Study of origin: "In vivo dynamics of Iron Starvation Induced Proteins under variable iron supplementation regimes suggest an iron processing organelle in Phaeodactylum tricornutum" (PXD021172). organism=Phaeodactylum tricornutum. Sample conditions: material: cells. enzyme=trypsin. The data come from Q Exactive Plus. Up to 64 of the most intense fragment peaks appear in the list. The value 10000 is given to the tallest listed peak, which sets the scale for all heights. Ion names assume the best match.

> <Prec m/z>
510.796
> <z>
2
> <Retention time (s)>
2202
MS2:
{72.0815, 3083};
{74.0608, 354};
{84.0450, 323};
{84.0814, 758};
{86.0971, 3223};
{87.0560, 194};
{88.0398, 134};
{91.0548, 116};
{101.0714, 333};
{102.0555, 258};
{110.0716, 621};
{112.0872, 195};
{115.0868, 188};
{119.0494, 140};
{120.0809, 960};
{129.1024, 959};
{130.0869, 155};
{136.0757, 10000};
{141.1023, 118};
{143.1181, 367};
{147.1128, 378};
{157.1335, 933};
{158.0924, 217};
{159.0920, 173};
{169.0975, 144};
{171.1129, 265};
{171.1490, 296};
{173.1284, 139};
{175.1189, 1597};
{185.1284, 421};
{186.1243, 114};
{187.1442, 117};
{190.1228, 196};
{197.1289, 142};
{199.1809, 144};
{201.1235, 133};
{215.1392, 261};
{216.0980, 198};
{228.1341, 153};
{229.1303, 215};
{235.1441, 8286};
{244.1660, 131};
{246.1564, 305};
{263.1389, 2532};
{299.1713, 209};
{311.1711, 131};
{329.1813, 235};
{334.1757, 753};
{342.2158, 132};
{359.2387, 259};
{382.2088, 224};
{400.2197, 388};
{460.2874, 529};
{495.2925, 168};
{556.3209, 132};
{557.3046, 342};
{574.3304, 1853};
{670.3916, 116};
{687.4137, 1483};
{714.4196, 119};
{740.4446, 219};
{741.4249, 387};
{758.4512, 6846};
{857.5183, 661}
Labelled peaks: imm(V) 72.0815; imm(T) 74.0608; imm(L/I) 86.0971; imm(N) 87.0560; imm(R-NH3) 112.0872; imm(Y) 136.0757; internal VA-CO 143.1181; internal AL-CO 157.1335; y1-NH3 158.0924; internal VA 171.1129; y1 175.1189; internal AL 185.1284; internal TL-CO 187.1442; internal TL-H2O 197.1289; internal TL 215.1392; internal NT 216.0980; internal LN 228.1341; y2-NH3 229.1303; a2 235.1441; y2 246.1564; b2 263.1389; internal ALN 299.1713; internal LNT-H2O 311.1711; internal LNT 329.1813; b3 334.1757; y3-NH3 342.2158; y3 359.2387; internal ALNT 400.2197; y4 460.2874; y5-H2O 556.3209; y5-NH3 557.3046; y5 574.3304; y6-NH3 670.3916; y6 687.4137; y7-H2O 740.4446; y7-NH3 741.4249; y7 758.4512; y8 857.5183
Proposed peptide: YVALNTLAR (0.99)
Mods: none
Chemical formula: C46H77N13O13
Calculated monoisotopic mass: 1019.5764 Da
From protein: GAE domain-containing protein (PHATR_13511, B5Y3G8)
Organism: Phaeodactylum tricornutum
Residues the ladder does not order: none